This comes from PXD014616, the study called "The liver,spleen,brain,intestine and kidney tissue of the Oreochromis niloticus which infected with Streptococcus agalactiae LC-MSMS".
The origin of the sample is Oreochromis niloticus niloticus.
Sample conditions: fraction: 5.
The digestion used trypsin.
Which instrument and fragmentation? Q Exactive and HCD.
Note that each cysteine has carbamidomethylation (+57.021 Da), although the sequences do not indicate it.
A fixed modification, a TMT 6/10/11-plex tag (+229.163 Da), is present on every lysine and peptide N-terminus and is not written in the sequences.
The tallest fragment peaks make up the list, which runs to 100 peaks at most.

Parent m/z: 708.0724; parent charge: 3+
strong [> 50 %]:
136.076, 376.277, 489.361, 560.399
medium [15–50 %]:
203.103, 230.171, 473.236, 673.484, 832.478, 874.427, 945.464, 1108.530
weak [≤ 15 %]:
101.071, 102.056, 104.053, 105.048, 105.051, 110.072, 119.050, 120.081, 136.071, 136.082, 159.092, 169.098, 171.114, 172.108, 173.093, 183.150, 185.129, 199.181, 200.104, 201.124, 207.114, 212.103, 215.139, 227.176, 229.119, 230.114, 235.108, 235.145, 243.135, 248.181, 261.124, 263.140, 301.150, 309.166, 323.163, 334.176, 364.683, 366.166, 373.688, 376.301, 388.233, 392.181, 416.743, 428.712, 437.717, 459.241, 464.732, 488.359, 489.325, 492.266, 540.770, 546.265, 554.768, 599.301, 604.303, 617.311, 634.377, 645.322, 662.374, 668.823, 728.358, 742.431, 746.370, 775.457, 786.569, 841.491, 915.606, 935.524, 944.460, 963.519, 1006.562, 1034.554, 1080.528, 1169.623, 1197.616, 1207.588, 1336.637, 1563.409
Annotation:
* 376.277 = y1 +K
* 489.361 = y2 +I
* 560.399 = y3 +A
* 673.484 = y4 +L
* 786.569 = y5 +L
* 915.606 = y6 +E
* 459.241 = b2 +ND
* 645.322 = b3 +W
* 746.370 = b4 +T
* 874.427 = b5 +Q
* 945.464 = b6 +A
* 1108.530 = b7 +Y
* 1207.588 = b8 +V
* 1336.637 = b9 +E
* 728.358 = b4-H2O
* 1080.528 = a7
* 172.108 = QA-CO internal
* 185.129 = LA internal
* 199.181 = LL-CO internal
* 200.104 = QA internal
* 201.124 = VE-CO internal
* 207.114 = AY-CO internal
* 212.103 = TQ-H2O internal
* 215.139 = EL-CO internal
* 227.176 = LL internal
* 229.119 = VE internal
* 230.114 = TQ internal
* 235.108 = AY internal
* 235.145 = YV-CO internal
* 243.135 = EL internal
* 263.140 = YV internal
* 301.150 = TQA internal
* 334.176 = AYV internal
* 392.181 = YVE internal
* 101.071 = immonium Q
* 102.056 = immonium E
* 136.076 = immonium Y
* 159.092 = immonium W
* 230.171 = tag ion
Matches:
#1 NDWTQAYVELLAIK: 0.99
PTMs: only the fixed ones
Monoisotopic mass: 2121.1876 Da
Precursor error: +3.7 ppm
Share of listed intensity explained: 65%
Bonds covered: 12 of 13
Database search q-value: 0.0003
Protein match: Mannose receptor, C type 1b (LOC100709747, A0A669ECC2)
Protein positions: 1151-1164
Organism: Oreochromis niloticus